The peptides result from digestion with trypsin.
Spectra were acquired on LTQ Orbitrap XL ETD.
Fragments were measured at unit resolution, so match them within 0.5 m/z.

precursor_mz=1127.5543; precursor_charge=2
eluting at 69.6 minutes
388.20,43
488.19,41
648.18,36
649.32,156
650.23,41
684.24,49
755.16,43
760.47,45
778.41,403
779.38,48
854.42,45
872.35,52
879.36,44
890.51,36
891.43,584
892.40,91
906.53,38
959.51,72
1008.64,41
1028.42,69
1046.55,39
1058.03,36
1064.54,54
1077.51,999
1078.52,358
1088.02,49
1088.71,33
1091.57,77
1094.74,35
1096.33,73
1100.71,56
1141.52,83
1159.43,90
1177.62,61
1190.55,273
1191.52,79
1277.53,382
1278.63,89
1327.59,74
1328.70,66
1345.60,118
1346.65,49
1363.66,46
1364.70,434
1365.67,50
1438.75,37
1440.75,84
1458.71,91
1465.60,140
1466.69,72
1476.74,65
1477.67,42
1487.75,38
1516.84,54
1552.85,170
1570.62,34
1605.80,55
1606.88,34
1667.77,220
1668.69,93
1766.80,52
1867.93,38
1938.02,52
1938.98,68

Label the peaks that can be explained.
388.20 [y4], 488.19 [b5], 649.32 [y6], 650.23 [y6 M+1], 684.24 [b7-H2O], 760.47 [y7-H2O], 778.41 [y7], 779.38 [y7 M+1], 872.35 [b9-H2O], 890.51 [b9], 891.43 [y8], 892.40 [y8 M+1], 959.51 [b10-H2O], 1046.55 [b11-H2O], 1064.54 [b11], 1077.51 [y9], 1078.52 [y9 M+1], 1159.43 [b12-H2O], 1177.62 [b12], 1190.55 [y10], 1191.52 [y10 M+1], 1277.53 [y11], 1278.63 [y11 M+1], 1345.60 [b13-H2O], 1363.66 [b13], 1364.70 [y12], 1365.67 [y12 M+1], 1458.71 [b14-H2O], 1465.60 [y13], 1466.69 [y13 M+1], 1476.74 [b14], 1477.67 [b14 M+1], 1552.85 [y14], 1605.80 [b15], 1606.88 [b15 M+1], 1667.77 [y15], 1668.69 [y15 M+1], 1766.80 [y16], 1867.93 [y17], 1938.02 [b18], 1938.98 [b18 M+1]

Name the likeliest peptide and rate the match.
GTDLTVDSTSSLWIENFAAAR [99%]

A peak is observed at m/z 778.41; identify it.
It is y7 at m/z 778.41: the last 7 residues (ENFAAAR), charge 1+.

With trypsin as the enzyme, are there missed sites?
Count: 0.